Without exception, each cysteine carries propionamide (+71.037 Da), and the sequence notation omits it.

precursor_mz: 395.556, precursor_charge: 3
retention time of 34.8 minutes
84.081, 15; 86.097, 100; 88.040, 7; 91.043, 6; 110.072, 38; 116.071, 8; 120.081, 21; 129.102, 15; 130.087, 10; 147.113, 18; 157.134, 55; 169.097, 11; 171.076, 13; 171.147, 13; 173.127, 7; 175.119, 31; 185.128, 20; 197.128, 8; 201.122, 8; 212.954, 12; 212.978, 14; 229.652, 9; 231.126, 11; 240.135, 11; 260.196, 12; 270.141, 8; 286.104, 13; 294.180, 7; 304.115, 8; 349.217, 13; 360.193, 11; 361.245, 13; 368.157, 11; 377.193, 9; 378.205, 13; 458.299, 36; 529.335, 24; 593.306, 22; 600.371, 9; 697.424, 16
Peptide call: ALSTDPAAPTLK
P(correct): 99%
Competing matches: none
Calculated mass: 1183.6449 Da
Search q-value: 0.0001
Neutral mass: 1183.646 Da
Matched peaks: 147.113: y1 | 260.196: y2 | 361.245: y3 | 458.299: y4 | 229.652: y4(2+) | 529.335: y5 | 600.371: y6 | 697.424: y7 | 349.217: y7(2+) | 185.128: b2 | 129.102: y1-H2O | 130.087: y1-NH3 | 157.134: a2 | 169.097: internal-PA | 173.127: internal-LS-CO | 201.122: internal-LS | 240.135: internal-PAA | 286.104: internal-STD-H2O | 304.115: internal-STD | 84.081: imm(K-NH3) | 86.097: imm(L/I) | 88.040: imm(D)

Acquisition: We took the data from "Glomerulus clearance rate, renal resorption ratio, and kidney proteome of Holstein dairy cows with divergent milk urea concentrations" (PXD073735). The sample under study is from Bos taurus. Sample details: strain: German Holstein; material: kidney cortex and medulla; medium: total mixed ration, 15% crude protein. Peptides were produced with trypsin as the protease. Recorded on Q Exactive HF.